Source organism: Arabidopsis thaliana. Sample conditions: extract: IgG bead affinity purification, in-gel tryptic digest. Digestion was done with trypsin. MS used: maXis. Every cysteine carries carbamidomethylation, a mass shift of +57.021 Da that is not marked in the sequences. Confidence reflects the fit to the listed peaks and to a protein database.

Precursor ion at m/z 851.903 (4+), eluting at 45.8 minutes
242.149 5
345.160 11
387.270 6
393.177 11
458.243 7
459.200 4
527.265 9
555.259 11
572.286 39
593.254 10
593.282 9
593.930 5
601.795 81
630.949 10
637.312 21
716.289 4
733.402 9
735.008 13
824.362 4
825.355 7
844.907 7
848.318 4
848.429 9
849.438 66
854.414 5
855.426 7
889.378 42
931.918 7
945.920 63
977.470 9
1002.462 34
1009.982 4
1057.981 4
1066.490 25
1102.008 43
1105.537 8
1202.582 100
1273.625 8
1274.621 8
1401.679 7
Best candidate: NMGYHHQPEHEAFAQLLQAPQEDSQMLVR (prob. 0.75); or NMGYHHQPEHQAFAELLQAPQEDSQMIVR (prob. 0.15)
Measured neutral mass: 3403.583 Da
Annotated peaks (top candidate): internal QL = 242.149, y3 = 387.270, b15^3+ = 593.254, y10-NH3^2+ = 593.282, y10^2+ = 601.795, b16^3+ = 630.949, y11^2+ = 637.312, b12^2+ = 716.289, y6 = 733.402, b19^3+ = 735.008, b14^2+ = 825.355, y7 = 848.429, b15^2+ = 889.378, b16^2+ = 945.920, y8 = 977.470, b17^2+ = 1002.462, b18-NH3^2+ = 1057.981, b18^2+ = 1066.490, b19^2+ = 1102.008, y9 = 1105.537, y10 = 1202.582, y11 = 1273.625, y11 isotope = 1274.621, y12 = 1401.679